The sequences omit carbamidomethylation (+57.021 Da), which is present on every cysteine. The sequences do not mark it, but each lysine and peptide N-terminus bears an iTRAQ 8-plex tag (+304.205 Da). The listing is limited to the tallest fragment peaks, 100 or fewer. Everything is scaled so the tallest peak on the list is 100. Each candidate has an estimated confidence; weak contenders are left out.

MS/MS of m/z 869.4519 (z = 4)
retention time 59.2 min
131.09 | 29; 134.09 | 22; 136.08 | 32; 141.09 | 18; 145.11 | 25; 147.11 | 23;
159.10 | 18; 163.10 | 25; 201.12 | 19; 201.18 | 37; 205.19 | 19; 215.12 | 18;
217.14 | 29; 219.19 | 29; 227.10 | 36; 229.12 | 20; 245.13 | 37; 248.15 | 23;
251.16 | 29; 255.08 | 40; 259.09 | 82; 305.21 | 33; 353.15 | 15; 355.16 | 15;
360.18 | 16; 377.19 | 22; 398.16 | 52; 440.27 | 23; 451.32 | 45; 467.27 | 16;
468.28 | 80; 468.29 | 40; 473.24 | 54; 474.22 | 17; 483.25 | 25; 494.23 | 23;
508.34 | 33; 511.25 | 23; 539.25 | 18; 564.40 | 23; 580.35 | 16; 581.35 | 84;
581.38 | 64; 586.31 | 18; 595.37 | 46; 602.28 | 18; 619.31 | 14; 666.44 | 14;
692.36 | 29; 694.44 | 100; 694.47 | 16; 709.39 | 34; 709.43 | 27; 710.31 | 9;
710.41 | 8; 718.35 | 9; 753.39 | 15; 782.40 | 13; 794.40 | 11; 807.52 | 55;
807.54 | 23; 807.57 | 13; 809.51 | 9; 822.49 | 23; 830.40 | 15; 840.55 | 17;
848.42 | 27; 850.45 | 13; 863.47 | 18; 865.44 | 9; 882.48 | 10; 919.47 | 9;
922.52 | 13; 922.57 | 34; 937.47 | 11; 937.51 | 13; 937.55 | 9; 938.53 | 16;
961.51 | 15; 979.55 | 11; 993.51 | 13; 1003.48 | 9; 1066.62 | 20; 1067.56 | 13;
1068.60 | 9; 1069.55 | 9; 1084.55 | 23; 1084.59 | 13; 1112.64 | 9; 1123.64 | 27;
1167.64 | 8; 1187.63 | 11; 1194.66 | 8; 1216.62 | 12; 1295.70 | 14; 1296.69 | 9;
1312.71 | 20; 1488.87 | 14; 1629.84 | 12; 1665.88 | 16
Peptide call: YIILN[+0.9840]GSGATPEGNIPFLDLFDINSGK
Confidence: confident, 98%
Elemental formula: C145[13C]14H248N36[15N]2O48
Calculated monoisotopic mass: 3473.8544 Da
Matched intensity: 40%
Cleavages seen: 18 of 26
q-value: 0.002
From protein: Probable glutamyl endopeptidase, chloroplastic (Ahy_A06g027117, A0A445CMP0)
Protein positions: 599-625
Stretches of unproven order: P11-L18, D19-L20
Peak annotations: 451.32 (y1+), 508.34 (y2+), 595.37 (y3+), 709.43 (y4+), 822.49 (y5+), 937.51 (y6+), 1084.59 (y7+), 1312.71 (y9+), 468.28 (b1+), 581.35 (b2+), 694.44 (b3+), 807.52 (b4+), 922.57 (b5+), 979.55 (b6+), 1066.62 (b7+), 1123.64 (b8+), 1194.66 (b9+), 1295.70 (b10+), 692.36 (y4-NH3+), 1067.56 (y7-NH3+), 1167.64 (y19-H2O++), 440.27 (a1+), 666.44 (a3+), 398.16 (int PEGN), 473.24 (int PFLD), 511.25 (int PEGNI), 136.08 (imm. Y), 305.21 (cleaved tag), 1296.69 (b10+ isotope)

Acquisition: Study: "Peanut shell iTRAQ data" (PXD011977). Sample from Arachis hypogaea. Experimental condition: run type: fraction series; material: shell; extract: high-pH reversed-phase peptide fraction; itraq channels: mixed treatment conditions. Digestion enzyme: trypsin. The mass spectrometer was TripleTOF 5600.